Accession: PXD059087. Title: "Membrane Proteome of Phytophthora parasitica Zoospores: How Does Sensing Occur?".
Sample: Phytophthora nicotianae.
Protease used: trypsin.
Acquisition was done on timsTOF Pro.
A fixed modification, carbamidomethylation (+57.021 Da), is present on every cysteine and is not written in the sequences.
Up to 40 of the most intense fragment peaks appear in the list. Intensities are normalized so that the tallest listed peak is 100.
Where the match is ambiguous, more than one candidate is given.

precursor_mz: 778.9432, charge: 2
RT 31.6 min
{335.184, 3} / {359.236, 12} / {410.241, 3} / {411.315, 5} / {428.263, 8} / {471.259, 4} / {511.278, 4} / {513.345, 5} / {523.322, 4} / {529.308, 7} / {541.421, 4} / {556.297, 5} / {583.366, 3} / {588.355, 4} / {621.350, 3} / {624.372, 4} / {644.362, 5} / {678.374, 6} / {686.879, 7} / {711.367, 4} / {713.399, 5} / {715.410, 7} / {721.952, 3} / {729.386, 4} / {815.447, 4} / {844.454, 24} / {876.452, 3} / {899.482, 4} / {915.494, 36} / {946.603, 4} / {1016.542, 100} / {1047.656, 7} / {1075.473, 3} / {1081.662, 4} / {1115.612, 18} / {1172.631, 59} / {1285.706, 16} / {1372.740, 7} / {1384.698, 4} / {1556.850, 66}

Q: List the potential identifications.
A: LASIGVTAEQLDAIR (almost certain)

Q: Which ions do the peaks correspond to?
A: 359.236 -> y_3, 523.322 -> b_6-H2O, 624.372 -> b_7-H2O, 678.374 -> y_13-NH3^2, 686.879 -> y_13^2, 713.399 -> y_14-H2O^2, 715.410 -> y_6, 844.454 -> y_7, 915.494 -> y_8, 1016.542 -> y_9, 1115.612 -> y_10, 1172.631 -> y_11, 1285.706 -> y_12, 1372.740 -> y_13

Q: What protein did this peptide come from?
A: Xaa-Pro dipeptidyl-peptidase C-terminal domain-containing protein (AM588_10001693, A0A0W8CVK5), residues 322 to 336; the same sequence is also encoded elsewhere (other genes: 3).

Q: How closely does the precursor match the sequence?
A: From the calculated m/z, 778.9358, an error of +9.5 ppm follows.

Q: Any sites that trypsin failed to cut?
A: No missed cleavages.

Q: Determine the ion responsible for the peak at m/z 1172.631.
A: The annotation at m/z 1172.631 is y_11, which stands for the last 11 residues (GVTAEQLDAIR), charge 1+.